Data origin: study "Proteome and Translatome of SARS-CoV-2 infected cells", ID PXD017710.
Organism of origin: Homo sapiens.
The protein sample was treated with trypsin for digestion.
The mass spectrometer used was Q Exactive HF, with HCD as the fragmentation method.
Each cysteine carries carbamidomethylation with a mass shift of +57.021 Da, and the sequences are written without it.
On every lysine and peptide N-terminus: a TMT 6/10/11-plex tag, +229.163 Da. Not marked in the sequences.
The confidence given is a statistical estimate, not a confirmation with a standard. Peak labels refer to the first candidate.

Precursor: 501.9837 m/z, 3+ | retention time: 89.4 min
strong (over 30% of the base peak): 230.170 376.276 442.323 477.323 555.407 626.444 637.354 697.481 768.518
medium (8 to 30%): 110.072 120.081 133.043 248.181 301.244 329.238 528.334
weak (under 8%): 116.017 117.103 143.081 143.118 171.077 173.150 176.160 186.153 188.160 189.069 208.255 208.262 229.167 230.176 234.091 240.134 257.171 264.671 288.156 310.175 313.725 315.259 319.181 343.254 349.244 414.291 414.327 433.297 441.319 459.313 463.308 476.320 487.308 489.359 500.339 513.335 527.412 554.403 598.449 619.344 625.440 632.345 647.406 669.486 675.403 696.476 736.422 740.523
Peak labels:
ion	m/z
b4	626.444
b5	697.481
b3	555.407
cleaved tag	230.170
y1	376.276
y3	637.354
y2	477.323
b2	442.323
b6	768.518
b1	329.238
C(cam) immonium	133.043
a1	301.244
y4	736.422
a5	669.486
y3-H2O	619.344
a4	598.449
a2	414.327
y3 2+	319.181
a3	527.412
y2-H2O	459.313
a6	740.523
y3-H2O 2+	310.175
internal AA	143.081
Best candidate: VLLAAAVCTK [confident, 99%]
Formula: C62[13C]8H124N14[15N]2O17S
Mass error: +2.2 ppm
Cleavages seen: 9 of 9
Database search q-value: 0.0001
From protein: Coatomer subunit delta (ARCN1, P48444)
Protein positions: 2-11
Organism: Homo sapiens
Neutral mass: 1502.929 Da
Residues the ladder does not order: none